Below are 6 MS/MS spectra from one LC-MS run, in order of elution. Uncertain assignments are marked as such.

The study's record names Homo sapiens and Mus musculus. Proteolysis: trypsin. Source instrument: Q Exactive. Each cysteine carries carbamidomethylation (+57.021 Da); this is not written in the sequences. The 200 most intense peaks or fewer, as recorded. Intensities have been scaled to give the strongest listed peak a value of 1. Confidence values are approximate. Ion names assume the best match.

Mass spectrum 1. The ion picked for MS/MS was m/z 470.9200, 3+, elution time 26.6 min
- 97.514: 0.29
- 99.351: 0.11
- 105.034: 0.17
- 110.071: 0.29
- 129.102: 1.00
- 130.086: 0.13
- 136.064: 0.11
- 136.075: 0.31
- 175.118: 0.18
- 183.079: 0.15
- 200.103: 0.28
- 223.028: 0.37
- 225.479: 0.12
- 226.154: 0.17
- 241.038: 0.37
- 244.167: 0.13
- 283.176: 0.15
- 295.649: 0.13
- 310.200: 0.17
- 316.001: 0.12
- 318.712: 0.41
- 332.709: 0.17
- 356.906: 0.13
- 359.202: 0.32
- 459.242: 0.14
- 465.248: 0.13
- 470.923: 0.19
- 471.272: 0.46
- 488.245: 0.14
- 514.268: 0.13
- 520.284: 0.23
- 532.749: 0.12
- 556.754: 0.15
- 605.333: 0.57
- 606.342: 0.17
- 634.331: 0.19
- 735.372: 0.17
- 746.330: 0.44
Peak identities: none
Leading candidate: unidentified

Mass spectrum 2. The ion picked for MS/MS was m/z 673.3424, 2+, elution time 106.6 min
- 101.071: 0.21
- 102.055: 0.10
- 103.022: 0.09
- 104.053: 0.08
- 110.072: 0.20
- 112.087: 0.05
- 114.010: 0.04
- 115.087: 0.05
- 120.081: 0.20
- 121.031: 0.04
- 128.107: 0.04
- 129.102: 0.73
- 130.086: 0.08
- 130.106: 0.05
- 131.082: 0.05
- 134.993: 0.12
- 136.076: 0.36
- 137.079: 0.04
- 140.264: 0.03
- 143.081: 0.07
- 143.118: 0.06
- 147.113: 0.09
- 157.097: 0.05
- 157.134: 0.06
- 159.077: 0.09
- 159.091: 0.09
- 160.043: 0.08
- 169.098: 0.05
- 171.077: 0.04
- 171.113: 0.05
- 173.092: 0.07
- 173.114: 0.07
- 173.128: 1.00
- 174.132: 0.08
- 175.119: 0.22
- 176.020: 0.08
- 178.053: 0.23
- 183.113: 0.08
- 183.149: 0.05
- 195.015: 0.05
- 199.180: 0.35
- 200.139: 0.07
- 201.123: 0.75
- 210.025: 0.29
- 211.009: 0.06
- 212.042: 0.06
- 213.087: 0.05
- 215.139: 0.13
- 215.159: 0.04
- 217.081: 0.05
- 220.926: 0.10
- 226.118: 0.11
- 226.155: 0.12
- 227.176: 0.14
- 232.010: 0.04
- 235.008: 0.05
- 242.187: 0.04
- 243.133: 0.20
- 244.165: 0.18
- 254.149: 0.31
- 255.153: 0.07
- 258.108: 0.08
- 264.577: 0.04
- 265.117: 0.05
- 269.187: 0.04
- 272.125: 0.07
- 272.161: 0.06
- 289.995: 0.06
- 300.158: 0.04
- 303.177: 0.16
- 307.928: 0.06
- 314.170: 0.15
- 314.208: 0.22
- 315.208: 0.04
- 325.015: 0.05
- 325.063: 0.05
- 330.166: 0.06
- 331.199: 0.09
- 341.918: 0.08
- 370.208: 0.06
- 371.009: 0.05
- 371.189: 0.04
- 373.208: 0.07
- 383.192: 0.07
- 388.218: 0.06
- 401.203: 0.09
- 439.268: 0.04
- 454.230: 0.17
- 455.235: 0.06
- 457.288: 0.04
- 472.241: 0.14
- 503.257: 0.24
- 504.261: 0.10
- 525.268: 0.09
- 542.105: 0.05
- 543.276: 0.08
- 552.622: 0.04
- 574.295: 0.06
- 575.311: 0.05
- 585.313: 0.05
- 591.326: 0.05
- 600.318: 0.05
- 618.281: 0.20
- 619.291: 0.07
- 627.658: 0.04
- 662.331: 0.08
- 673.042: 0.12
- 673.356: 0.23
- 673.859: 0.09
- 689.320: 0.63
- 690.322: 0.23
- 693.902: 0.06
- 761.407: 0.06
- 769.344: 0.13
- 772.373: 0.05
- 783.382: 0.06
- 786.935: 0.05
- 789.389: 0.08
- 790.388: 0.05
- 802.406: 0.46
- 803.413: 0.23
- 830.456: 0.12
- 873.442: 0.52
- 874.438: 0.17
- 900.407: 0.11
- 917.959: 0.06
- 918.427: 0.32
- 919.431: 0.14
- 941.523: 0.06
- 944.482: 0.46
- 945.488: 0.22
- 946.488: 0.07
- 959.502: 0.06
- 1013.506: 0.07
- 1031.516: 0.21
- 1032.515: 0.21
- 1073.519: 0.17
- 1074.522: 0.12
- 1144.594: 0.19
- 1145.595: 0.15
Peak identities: none
Leading candidate: not identified
Part of the spectrum fits: ASLEAAIADAEQR/2 at m/z 672.84, with b2+ 159.077, y1+ 175.119, b3+ 272.161, y2+ 303.177, b4+ 401.203, b5+ 472.241, y4+ 503.257, b6+ 543.276, y5+ 618.281, y6+ 689.320, y7+ 802.406, y8+ 873.442, y9+ 944.482, y10+ 1073.519

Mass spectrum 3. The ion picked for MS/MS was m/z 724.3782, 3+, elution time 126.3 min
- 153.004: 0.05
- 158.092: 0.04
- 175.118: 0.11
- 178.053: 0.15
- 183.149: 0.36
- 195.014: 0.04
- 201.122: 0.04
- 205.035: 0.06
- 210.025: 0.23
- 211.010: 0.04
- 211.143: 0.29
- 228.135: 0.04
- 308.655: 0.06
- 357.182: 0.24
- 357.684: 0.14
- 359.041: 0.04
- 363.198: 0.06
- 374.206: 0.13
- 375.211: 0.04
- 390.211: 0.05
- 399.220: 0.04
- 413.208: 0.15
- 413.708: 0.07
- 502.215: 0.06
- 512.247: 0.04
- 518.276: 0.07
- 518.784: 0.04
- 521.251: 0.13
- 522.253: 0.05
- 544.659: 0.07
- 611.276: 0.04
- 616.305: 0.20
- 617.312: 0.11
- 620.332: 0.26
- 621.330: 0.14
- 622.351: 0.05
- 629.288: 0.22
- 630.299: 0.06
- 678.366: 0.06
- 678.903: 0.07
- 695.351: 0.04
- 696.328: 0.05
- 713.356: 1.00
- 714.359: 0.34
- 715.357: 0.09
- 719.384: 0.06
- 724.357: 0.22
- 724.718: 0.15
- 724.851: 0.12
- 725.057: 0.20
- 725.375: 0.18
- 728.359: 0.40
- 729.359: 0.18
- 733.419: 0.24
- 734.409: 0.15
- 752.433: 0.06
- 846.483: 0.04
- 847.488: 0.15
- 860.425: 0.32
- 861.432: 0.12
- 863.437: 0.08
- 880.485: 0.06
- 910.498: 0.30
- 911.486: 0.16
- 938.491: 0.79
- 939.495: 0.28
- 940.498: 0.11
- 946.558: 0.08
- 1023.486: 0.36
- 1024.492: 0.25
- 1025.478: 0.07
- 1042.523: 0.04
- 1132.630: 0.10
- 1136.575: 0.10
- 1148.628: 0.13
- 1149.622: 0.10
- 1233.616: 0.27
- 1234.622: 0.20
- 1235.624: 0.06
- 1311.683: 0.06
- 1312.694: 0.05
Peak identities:
mz,ion
175.118,y1+
390.211,y3+
616.305,y5+
308.655,y5++
713.356,y6+
357.182,y6++
860.425,y7+
1023.486,y8+
512.247,y8++
1136.575,y9+
1233.616,y10+
629.288,b5+
728.359,b6+
413.208,b7++
938.491,b8+
518.276,b9++
1148.628,b10+
1311.683,b11+
158.092,y1-NH3+
695.351,y6-H2O+
696.328,y6-NH3+
611.276,b5-H2O+
910.498,a8+
183.149,internal-PI-CO
211.143,internal-PI
374.206,internal-PIY
357.684,y6++ isotope
375.211,internal-PIY isotope
413.708,b7++ isotope
617.312,y5+ isotope
714.359,y6+ isotope
715.357,y6+ 2nd isotope
729.359,b6+ isotope
861.432,y7+ isotope
939.495,b8+ isotope
940.498,b8+ 2nd isotope
1024.492,y8+ isotope
1149.622,b10+ isotope
1234.622,y10+ isotope
1235.624,y10+ 2nd isotope
1312.694,b11+ isotope
Leading candidate: ERVEDVPIPIYFPPESQR
P(correct): 99%
Modifications: none; Calculated monoisotopic mass: 2170.1059 Da; Error: +3.2 ppm; Matched intensity: 67%; Species: Homo sapiens

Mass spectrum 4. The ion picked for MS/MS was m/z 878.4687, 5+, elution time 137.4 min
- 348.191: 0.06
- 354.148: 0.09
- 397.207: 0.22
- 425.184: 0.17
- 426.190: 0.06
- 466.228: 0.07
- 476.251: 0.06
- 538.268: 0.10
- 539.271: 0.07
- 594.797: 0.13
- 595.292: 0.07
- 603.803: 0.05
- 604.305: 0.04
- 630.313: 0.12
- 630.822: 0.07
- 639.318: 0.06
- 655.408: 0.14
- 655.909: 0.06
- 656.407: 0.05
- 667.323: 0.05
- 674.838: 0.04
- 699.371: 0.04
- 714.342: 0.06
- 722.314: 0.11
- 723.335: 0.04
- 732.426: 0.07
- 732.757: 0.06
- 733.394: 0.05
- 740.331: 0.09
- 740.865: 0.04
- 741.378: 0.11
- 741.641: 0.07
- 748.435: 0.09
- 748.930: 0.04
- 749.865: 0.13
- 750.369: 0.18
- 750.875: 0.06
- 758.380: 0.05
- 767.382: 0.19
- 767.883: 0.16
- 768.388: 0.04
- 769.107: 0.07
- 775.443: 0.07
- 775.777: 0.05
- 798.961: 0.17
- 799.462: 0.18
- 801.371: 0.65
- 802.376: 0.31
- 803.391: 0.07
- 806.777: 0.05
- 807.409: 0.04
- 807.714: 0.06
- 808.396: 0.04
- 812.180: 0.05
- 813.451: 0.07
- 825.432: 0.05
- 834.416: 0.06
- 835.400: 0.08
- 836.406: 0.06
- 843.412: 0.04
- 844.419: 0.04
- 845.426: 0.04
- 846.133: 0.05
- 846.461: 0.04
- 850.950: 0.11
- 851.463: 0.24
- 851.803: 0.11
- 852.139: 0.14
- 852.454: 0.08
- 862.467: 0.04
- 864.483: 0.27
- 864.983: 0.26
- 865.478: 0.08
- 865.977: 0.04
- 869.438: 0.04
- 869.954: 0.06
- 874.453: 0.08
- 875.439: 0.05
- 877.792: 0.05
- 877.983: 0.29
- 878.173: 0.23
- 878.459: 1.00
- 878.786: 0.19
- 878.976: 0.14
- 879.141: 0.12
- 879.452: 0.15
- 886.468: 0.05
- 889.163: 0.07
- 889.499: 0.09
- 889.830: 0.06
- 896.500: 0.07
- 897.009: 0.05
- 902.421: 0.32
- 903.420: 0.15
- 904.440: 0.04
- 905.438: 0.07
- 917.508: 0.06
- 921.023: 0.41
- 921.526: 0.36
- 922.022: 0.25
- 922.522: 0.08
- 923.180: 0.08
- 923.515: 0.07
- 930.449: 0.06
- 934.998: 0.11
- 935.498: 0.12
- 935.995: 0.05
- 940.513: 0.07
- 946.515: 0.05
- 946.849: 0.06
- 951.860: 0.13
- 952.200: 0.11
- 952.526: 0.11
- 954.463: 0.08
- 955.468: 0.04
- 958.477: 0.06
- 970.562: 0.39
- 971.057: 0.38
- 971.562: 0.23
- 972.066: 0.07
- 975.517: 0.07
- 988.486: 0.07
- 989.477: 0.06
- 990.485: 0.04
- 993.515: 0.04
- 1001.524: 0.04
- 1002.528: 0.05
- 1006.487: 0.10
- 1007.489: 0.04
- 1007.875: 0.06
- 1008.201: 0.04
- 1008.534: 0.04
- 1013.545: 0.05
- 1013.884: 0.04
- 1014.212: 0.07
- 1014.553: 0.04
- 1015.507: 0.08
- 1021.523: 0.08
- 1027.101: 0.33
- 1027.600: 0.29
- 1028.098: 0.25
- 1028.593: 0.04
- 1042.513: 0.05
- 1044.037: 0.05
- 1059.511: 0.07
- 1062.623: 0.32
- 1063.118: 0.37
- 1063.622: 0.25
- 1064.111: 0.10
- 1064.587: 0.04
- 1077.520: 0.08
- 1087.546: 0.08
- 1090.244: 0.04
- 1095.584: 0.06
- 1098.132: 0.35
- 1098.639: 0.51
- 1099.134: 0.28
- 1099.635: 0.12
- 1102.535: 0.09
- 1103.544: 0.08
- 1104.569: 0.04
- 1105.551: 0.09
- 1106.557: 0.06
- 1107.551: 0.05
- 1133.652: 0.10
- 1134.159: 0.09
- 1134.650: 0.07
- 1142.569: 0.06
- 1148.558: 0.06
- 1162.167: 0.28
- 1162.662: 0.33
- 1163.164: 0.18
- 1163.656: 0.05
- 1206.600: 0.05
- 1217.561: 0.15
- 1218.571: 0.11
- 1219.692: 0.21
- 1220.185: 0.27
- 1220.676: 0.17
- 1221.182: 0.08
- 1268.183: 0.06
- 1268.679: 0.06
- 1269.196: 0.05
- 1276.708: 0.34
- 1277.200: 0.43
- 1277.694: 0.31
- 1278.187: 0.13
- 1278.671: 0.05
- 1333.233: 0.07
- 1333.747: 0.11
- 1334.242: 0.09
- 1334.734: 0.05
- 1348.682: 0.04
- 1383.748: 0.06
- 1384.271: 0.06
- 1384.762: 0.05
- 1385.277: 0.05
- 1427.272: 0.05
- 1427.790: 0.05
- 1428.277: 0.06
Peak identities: none
Leading candidate: unknown

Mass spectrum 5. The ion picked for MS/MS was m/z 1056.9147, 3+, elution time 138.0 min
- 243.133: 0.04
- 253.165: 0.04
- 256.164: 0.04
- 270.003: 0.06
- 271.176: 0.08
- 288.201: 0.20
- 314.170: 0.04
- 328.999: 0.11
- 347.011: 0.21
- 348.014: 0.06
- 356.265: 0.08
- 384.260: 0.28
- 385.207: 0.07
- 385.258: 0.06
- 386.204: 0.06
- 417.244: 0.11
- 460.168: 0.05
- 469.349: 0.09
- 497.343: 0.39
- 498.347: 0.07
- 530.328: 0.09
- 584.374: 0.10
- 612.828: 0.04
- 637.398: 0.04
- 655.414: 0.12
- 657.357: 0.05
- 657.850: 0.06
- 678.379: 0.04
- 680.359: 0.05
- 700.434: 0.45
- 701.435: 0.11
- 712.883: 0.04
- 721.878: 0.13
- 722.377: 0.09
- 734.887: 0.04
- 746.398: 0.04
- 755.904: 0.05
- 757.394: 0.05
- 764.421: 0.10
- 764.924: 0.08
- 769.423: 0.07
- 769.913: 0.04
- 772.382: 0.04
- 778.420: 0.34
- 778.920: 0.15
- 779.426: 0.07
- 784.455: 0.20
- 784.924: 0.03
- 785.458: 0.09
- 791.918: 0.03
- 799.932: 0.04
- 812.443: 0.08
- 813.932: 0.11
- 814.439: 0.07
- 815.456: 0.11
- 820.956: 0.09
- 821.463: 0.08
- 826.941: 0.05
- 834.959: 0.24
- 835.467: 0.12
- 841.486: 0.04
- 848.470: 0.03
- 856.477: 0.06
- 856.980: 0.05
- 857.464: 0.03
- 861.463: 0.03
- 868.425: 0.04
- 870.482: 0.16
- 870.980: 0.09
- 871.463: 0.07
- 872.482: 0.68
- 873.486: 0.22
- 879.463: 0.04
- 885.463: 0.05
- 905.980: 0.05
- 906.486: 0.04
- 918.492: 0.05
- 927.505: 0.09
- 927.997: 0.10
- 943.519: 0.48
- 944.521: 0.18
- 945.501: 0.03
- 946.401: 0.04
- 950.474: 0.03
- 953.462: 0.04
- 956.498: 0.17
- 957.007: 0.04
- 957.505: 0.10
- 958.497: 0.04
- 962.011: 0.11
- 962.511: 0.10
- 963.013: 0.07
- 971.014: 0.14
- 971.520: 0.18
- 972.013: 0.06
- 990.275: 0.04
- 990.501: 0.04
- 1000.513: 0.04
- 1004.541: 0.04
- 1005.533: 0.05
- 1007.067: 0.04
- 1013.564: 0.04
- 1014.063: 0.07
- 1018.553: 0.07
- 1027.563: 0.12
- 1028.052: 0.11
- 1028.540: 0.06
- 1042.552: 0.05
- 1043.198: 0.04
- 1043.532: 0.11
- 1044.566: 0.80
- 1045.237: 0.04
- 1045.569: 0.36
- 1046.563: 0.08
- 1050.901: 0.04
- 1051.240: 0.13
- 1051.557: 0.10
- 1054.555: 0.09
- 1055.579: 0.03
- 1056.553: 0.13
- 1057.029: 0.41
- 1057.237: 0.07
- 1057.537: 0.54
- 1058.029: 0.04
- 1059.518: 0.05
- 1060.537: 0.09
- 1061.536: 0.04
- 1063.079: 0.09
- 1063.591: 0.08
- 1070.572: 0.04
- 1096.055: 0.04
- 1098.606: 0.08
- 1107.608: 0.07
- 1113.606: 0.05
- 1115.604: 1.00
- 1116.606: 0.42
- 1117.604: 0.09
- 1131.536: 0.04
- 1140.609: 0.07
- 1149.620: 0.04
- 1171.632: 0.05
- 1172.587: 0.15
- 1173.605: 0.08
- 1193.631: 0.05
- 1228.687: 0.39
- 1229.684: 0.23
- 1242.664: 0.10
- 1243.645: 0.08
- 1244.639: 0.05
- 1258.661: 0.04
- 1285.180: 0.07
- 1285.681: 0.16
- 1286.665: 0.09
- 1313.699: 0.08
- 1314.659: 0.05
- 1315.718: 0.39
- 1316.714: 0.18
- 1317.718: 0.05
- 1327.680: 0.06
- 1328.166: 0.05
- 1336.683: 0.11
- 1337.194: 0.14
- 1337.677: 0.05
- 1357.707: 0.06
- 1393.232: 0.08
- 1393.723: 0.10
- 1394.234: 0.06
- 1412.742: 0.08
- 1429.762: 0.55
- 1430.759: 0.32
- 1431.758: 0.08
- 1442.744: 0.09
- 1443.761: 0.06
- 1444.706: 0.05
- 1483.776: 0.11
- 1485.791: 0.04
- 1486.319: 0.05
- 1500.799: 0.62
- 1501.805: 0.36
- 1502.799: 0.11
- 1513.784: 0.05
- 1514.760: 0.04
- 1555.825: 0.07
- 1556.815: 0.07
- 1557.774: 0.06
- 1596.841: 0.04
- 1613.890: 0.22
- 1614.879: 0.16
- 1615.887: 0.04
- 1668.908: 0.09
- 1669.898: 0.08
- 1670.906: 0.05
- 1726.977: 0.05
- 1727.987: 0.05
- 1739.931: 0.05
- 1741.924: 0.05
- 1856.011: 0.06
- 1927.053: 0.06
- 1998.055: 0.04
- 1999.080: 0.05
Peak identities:
mz,ion
288.201,y2+
417.244,y3+
530.328,y4+
700.434,y6+
815.456,y7+
872.482,y8+
943.519,y9+
1044.566,y10+
1115.604,y11+
1228.687,y12+
1315.718,y13+
1429.762,y14+
1500.799,y15+
1613.890,y16+
1726.977,y17+
1856.011,y18+
1927.053,y19+
1998.055,y20+
1336.683,y27++
1393.232,y28++
271.176,b3+
384.260,b4+
497.343,b5+
584.374,b6+
655.414,b7+
784.455,b8+
841.486,b9+
956.498,b10+
1043.532,b11+
1171.632,b12+
1242.664,b13+
1313.699,b14+
657.357,b14++
1442.744,b15+
721.878,b15++
1555.825,b16+
778.420,b16++
1668.908,b17+
834.959,b17++
1739.931,b18+
870.482,b18++
927.505,b19++
971.014,b20++
1027.563,b21++
1063.079,b22++
1113.606,b23++
1412.742,y14-NH3+
1483.776,y15-NH3+
1596.841,y16-NH3+
1098.606,y22-NH3++
1327.680,y27-H2O++
1328.166,y27-NH3++
253.165,b3-H2O+
637.398,b7-H2O+
612.828,b13-H2O++
769.423,b16-H2O++
769.913,b16-NH3++
861.463,b18-H2O++
918.492,b19-H2O++
962.011,b20-H2O++
1018.553,b21-H2O++
1054.555,b22-NH3++
1140.609,b24-NH3++
356.265,a4+
469.349,a5+
1050.901,precursor-H2O+++
1051.240,precursor-NH3+++
243.133,internal-EL
256.164,internal-AAI
314.170,internal-AEL
385.207,internal-AAEL
386.204,internal-IANS
498.347,b5+ isotope
701.435,y6+ isotope
722.377,b15++ isotope
778.920,b16++ isotope
779.426,b16++ 2nd isotope
785.458,b8+ isotope
835.467,b17++ isotope
870.980,b18++ isotope
873.486,y8+ isotope
944.521,y9+ isotope
957.505,b10+ isotope
962.511,b20-H2O++ isotope
963.013,b20-H2O++ 2nd isotope
971.520,b20++ isotope
972.013,b20++ 2nd isotope
1045.569,y10+ isotope
1046.563,y10+ 2nd isotope
1116.606,y11+ isotope
1117.604,y11+ 2nd isotope
1229.684,y12+ isotope
1316.714,y13+ isotope
1317.718,y13+ 2nd isotope
1337.194,y27++ isotope
1393.723,y28++ isotope
1394.234,y28++ 2nd isotope
1430.759,y14+ isotope
1431.758,y14+ 2nd isotope
1501.805,y15+ isotope
1502.799,y15+ 2nd isotope
1556.815,b16+ isotope
1669.898,b17+ isotope
1670.906,b17+ 2nd isotope
1727.987,y17+ isotope
Leading candidate: KAAIISAEGDSKAAELIANSLATAGDGLIELR
P(correct): 90%
Modifications: none; Calculated monoisotopic mass: 3167.7038 Da; Error: +5.8 ppm; Matched intensity: 71%

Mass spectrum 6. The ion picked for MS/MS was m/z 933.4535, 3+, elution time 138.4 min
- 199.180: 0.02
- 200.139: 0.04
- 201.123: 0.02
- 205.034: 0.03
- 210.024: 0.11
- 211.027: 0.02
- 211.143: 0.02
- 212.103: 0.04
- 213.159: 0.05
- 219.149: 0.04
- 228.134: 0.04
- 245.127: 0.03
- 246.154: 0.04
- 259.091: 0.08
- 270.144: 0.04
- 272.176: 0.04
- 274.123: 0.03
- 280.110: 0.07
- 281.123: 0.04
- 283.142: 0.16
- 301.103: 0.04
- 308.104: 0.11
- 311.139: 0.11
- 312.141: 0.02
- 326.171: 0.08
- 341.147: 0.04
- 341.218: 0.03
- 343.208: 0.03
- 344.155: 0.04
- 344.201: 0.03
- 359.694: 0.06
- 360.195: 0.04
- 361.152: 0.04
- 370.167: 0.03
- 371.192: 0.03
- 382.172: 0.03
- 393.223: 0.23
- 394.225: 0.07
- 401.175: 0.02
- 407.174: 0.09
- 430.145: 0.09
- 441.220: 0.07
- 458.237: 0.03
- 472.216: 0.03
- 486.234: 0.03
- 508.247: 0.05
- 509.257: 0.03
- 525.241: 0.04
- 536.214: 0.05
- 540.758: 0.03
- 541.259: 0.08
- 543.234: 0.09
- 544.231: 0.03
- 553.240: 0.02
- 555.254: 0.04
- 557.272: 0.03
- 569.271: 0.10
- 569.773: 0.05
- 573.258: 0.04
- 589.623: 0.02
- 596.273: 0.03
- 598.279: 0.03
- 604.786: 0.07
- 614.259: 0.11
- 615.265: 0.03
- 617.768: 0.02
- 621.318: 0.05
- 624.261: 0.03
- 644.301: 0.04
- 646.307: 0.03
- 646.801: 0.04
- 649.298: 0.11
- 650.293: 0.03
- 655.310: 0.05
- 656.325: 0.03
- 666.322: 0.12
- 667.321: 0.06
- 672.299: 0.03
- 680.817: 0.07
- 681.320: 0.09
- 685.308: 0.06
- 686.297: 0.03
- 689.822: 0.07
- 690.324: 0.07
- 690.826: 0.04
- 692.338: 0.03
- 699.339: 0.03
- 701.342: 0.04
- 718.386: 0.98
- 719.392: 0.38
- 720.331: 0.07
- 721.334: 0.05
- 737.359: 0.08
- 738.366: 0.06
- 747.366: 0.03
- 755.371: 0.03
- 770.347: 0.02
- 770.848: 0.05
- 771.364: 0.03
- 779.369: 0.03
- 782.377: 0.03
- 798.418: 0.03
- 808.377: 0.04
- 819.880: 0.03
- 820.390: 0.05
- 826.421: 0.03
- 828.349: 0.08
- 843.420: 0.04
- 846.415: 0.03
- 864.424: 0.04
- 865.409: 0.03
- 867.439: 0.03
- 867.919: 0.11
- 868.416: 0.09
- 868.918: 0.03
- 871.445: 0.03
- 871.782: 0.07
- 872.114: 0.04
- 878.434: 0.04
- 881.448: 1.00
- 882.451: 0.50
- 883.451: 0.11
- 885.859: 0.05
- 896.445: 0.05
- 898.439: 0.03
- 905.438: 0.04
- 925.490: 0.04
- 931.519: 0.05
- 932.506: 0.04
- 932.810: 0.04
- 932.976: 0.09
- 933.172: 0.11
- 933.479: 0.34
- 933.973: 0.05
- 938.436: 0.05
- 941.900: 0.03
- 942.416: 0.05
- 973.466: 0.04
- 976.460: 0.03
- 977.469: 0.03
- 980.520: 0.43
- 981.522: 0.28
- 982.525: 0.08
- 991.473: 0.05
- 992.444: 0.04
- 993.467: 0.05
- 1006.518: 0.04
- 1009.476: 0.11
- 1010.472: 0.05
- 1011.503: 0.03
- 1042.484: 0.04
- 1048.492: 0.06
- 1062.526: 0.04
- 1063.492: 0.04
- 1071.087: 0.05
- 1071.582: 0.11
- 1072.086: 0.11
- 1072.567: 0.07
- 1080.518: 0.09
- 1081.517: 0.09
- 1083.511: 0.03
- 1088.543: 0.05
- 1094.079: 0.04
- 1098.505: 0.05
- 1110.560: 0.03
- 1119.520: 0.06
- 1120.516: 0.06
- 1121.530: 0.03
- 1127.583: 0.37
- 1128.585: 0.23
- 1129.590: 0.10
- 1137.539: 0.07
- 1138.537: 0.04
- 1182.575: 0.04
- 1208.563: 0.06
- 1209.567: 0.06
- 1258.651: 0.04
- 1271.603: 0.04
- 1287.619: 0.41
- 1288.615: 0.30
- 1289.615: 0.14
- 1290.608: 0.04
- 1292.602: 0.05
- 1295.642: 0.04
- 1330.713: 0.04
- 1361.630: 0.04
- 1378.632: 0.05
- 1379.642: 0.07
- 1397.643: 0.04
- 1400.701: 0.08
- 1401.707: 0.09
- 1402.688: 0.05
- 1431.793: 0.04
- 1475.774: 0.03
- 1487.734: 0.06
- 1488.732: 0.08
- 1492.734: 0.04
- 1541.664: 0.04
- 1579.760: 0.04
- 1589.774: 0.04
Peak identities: none
Leading candidate: no reliable match